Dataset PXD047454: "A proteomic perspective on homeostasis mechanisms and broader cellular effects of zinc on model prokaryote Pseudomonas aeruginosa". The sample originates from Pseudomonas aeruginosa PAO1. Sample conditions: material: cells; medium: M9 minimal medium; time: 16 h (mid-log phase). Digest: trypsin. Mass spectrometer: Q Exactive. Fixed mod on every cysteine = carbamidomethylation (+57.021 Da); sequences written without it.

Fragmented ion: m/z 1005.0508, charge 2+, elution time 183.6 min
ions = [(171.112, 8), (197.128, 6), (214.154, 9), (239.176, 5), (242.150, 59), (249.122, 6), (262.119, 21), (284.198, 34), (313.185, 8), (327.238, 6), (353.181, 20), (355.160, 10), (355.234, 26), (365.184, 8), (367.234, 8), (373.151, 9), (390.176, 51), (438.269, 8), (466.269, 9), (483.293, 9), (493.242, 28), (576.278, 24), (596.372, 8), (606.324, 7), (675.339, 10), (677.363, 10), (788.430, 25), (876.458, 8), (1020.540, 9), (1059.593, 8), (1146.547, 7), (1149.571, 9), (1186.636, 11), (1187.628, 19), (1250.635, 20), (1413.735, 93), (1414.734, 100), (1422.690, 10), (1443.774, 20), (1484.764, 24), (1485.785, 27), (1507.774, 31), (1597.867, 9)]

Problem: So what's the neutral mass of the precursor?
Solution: It comes to 2008.087 Da, via (m/z − 1.00728) × 2.

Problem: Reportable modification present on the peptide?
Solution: Nope.

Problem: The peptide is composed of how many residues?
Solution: 19 amino acid residues.

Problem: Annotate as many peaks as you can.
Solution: y5+ (576.28) | y6+ (675.34) | y7+ (788.43) | y10+ (1059.59) | y11+ (1187.63) | y13+ (1413.74) | y14+ (1484.76) | y15+ (1597.87) | b2+ (171.11) | b3+ (284.20) | b6+ (596.37) | int QLA (313.19) | int PEQ (355.16) | int LLQ (355.23) | int GEW (373.15) | y13+ iso1 (1414.73)

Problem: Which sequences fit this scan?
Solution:
- GLLQLAPEQATVLVGGEWK (highly likely, 90%)
Likely co-fragmented peptide: FNQIGSLTETLEAIQM[Oxidation]AK [z=2] - b2+ (262.12) | y3+ (365.18) | b3+ (390.18) | y4+ (493.24) | y5+ (606.32) | y6+ (677.36) | y9+ (1020.54) | y11+ (1250.64) | y14+ (1507.77)